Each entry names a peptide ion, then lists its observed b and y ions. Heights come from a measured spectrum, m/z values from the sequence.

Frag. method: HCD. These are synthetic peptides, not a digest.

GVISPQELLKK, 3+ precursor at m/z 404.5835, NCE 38
147.113: 927 = y1+
157.097: 1000 = b2+
270.181: 73 = b3+
275.208: 740 = y2+
357.213: 42 = b4+
379.742: 31 = y6++
388.292: 406 = y3+
428.269: 896 = y7++
471.785: 135 = y8++
501.376: 375 = y4+
582.325: 83 = b6+
630.419: 583 = y5+
758.477: 521 = y6+
855.530: 458 = y7+
942.562: 135 = y8+

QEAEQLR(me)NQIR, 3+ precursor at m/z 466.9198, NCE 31
175.119: 90 = y1+
258.108: 40 = b2+
288.203: 20 = y2+
329.146: 20 = b3+
350.714: 90 = y5++
407.256: 200 = y6++
471.286: 450 = y7++
530.305: 70 = y4+
535.807: 430 = y8++
571.325: 1000 = y9++
635.847: 180 = y10++

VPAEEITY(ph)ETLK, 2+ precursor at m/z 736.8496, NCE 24
147.113: 80 = y1+
197.128: 70 = b2+
260.197: 10 = y2+
268.166: 50 = b3+
361.245: 20 = y3+
397.208: 50 = b4+
490.287: 10 = y4+
526.251: 90 = b5+
603.271: 10 = y9++
638.789: 10 = y10++
639.335: 60 = b6+
687.315: 1000 = y11++
733.317: 80 = y5+
740.383: 20 = b7+
834.365: 190 = y6+
947.449: 120 = y7+
1076.491: 100 = y8+
1112.455: 20 = b9+
1205.534: 70 = y9+
1276.571: 140 = y10+
1326.587: 10 = b11+

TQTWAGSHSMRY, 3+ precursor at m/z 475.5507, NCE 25
182.081: 70 = y1+
230.114: 280 = b2+
331.161: 30 = b3+
338.182: 10 = y2+
347.160: 30 = y5++
390.677: 20 = y6++
419.187: 90 = y7++
454.706: 190 = y8++
469.223: 20 = y3+
517.241: 10 = b4+
547.745: 290 = y9++
556.255: 80 = y4+
598.269: 1000 = y10++
645.299: 60 = b6+
662.299: 40 = y11++
693.314: 40 = y5+
780.346: 30 = y6+
837.367: 100 = y7+
908.404: 200 = y8+

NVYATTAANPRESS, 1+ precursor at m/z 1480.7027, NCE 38
106.050: 40 = y1+
214.119: 970 = b2+
377.182: 1000 = b3+
448.219: 310 = b4+
478.226: 90 = y4+
549.267: 120 = b5+
575.278: 1000 = y5+
689.321: 140 = y6+
721.352: 110 = b7+
760.358: 130 = y7+
831.396: 220 = y8+
932.443: 100 = y9+
1159.585: 90 = b11+
1288.628: 80 = b12+

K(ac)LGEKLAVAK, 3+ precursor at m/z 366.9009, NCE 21
147.113: 120 = y1+
171.113: 20 = b3++
194.631: 10 = y4++
218.150: 150 = y2+
251.173: 90 = y5++
284.197: 170 = b2+
299.682: 30 = b5++
315.221: 60 = y6++
317.218: 160 = y3+
341.218: 50 = b3+
356.224: 90 = b6++
379.742: 10 = y7++
388.255: 370 = y4+
391.742: 80 = b7++
408.253: 1000 = y8++
441.276: 30 = b8++
464.795: 390 = y9++
470.261: 120 = b4+
476.795: 20 = b9++
501.340: 150 = y5+
598.356: 160 = b5+
629.434: 40 = y6+
711.440: 50 = b6+
782.477: 70 = b7+
815.499: 10 = y8+
881.545: 20 = b8+

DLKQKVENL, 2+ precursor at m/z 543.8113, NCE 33
132.102: 240 = y1+
229.118: 660 = b2+
246.145: 440 = y2+
307.187: 20 = b5++
356.721: 60 = b6++
357.213: 160 = b3+
375.187: 80 = y3+
421.243: 680 = b7++
429.756: 1000 = y7++
474.256: 60 = y4+
478.264: 260 = b8++
485.272: 400 = b4+
486.298: 540 = y8++
602.351: 320 = y5+
613.367: 300 = b5+
730.409: 580 = y6+
841.478: 500 = b7+
858.504: 520 = y7+
955.521: 60 = b8+

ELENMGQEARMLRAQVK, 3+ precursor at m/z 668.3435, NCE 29
147.113: 70 = y1+
243.134: 180 = b2+
372.177: 20 = b3+
486.219: 20 = b4+
501.305: 10 = y8++
536.824: 80 = y9++
601.345: 80 = y10++
665.375: 60 = y11++
693.885: 960 = y12++
701.826: 130 = b12++
759.406: 410 = y13++
815.395: 290 = b14++
816.427: 760 = y14++
880.948: 1000 = y15++
928.959: 20 = b16++
937.490: 60 = y16++
1402.645: 30 = b12+

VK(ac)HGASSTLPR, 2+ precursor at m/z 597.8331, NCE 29
175.119: 30 = y1+
270.181: 170 = b2+
272.172: 50 = y2+
385.256: 20 = y3+
407.240: 160 = b3+
463.246: 1000 = y9++
464.262: 30 = b4+
535.299: 40 = b5+
548.299: 300 = y10++
573.336: 40 = y5+
660.367: 80 = y6+
731.405: 80 = y7+
788.426: 460 = y8+
923.495: 20 = b9+
925.485: 480 = y9+

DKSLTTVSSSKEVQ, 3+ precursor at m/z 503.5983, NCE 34
147.076: 1000 = y1+
244.129: 250 = b2+
246.145: 100 = y2+
295.661: 20 = y5++
331.161: 90 = b3+
375.187: 40 = y3+
382.693: 40 = y7++
416.724: 70 = b8++
444.245: 260 = b4+
503.282: 650 = y4+
545.293: 150 = b5+
590.314: 530 = y5+
632.325: 90 = b12++
646.341: 580 = b6+
677.346: 460 = y6+
745.409: 130 = b7+
764.378: 980 = y7+
863.447: 70 = y8+
919.473: 30 = b9+